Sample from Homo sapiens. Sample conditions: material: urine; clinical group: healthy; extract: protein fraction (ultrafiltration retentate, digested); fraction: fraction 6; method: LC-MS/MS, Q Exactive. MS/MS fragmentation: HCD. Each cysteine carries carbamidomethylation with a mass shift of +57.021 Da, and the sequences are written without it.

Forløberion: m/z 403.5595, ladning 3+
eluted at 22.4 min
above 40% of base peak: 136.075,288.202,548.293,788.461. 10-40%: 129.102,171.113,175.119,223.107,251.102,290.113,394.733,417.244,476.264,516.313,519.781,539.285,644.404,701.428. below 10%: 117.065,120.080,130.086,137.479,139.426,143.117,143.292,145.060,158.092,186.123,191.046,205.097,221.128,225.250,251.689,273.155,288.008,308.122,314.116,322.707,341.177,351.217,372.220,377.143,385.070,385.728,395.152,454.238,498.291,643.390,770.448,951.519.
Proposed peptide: LGSYSGKVELR (confident)
Mods: none; Elemental formula: C53H89N15O17; Precursor mass error: +0.5 ppm; Order not fixed by the main ion series: none
Peak identities: int(GS-28) = 117.07, Y immonium = 136.08, a2 = 143.12, int(GS) = 145.06, y1-17 = 158.09, b2 = 171.11, y1 = 175.12, int(GK) = 186.12, int(SY-28) = 223.11, int(SY) = 251.10, int(SGK) = 273.16, y2 = 288.20, int(GSY-18) = 290.11, int(GSY) = 308.12, y5(2+) = 322.71, y6(2+) = 351.22, int(SGKV) = 372.22, y7-18(2+) = 385.73, y7(2+) = 394.73, int(GSYS) = 395.15, y3 = 417.24, y8(2+) = 476.26, y4 = 516.31, y9(2+) = 519.78, y10-18(2+) = 539.29, y10(2+) = 548.29, y5 = 644.40, y6 = 701.43, y7-18 = 770.45, y7 = 788.46, y8 = 951.52